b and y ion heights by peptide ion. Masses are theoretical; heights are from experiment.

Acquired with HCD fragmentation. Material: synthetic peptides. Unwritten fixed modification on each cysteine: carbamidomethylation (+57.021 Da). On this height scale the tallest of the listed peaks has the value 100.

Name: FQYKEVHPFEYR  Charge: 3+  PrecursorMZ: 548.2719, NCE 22
Mz = 276.1343; y = 35; ann = b2 / Mz = 338.1823; y = 5; ann = y2 / Mz = 356.1767; y = 100; ann = y5^2 / Mz = 424.7061; y = 6; ann = y6^2 /
Mz = 439.1976; y = 4; ann = b3 / Mz = 466.7349; y = 41; ann = b7^2 / Mz = 474.2403; y = 29; ann = y7^2 / Mz = 515.2612; y = 2; ann = b8^2 /
Mz = 538.7616; y = 9; ann = y8^2 / Mz = 567.2925; y = 2; ann = b4 / Mz = 588.7955; y = 2; ann = b9^2 / Mz = 602.8091; y = 17; ann = y9^2 /
Mz = 614.2933; y = 6; ann = y4 / Mz = 653.3168; y = 5; ann = b10^2 / Mz = 684.3408; y = 100; ann = y10^2 / Mz = 696.3351; y = 16; ann = b5 /
Mz = 711.3461; y = 53; ann = y5 / Mz = 795.4036; y = 5; ann = b6 / Mz = 848.4050; y = 3; ann = y6 / Mz = 932.4625; y = 29; ann = b7 /
Mz = 1076.5160; y = 1; ann = y8

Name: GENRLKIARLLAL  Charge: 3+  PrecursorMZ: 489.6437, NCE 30
Mz = 132.1019; y = 34; ann = y1 / Mz = 187.0713; y = 8; ann = b2 / Mz = 203.1390; y = 14; ann = y2 / Mz = 349.7008; y = 4; ann = b6^2 /
Mz = 385.2683; y = 2; ann = y7^2 / Mz = 406.2429; y = 17; ann = b7^2 / Mz = 457.2154; y = 13; ann = b4 / Mz = 519.8120; y = 8; ann = b9^2 /
Mz = 570.2994; y = 15; ann = b5 / Mz = 576.3540; y = 10; ann = b10^2 / Mz = 585.4083; y = 4; ann = y5 / Mz = 632.8961; y = 49; ann = b11^2 /
Mz = 640.9299; y = 27; ann = y11^2 / Mz = 656.4454; y = 37; ann = y6 / Mz = 668.4146; y = 100; ann = b12^2 / Mz = 698.3944; y = 20; ann = b6 /
Mz = 769.5294; y = 35; ann = y7 / Mz = 897.6244; y = 4; ann = y8

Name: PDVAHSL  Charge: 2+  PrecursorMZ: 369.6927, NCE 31
Mz = 110.0706; y = 100; ann = imm. H / Mz = 132.1019; y = 13; ann = y1 / Mz = 213.0870; y = 35; ann = b2 / Mz = 219.1339; y = 21; ann = y2 /
Mz = 260.6294; y = 24; ann = b5^2 / Mz = 304.1454; y = 6; ann = b6^2 / Mz = 312.1554; y = 25; ann = b3 / Mz = 356.1928; y = 38; ann = y3 /
Mz = 383.1925; y = 14; ann = b4 / Mz = 427.2299; y = 15; ann = y4 / Mz = 520.2514; y = 5; ann = b5 / Mz = 526.2984; y = 6; ann = y5 /
Mz = 641.3253; y = 23; ann = y6

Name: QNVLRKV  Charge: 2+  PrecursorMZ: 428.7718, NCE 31
Mz = 118.0863; y = 7; ann = y1 / Mz = 243.1088; y = 24; ann = b2 / Mz = 246.1812; y = 9; ann = y2 / Mz = 307.7210; y = 15; ann = y5^2 /
Mz = 370.2323; y = 38; ann = b6^2 / Mz = 402.2823; y = 38; ann = y3 / Mz = 515.3664; y = 100; ann = y4 / Mz = 611.3624; y = 8; ann = b5 /
Mz = 614.4348; y = 77; ann = y5 / Mz = 728.4777; y = 44; ann = y6 / Mz = 739.4573; y = 30; ann = b6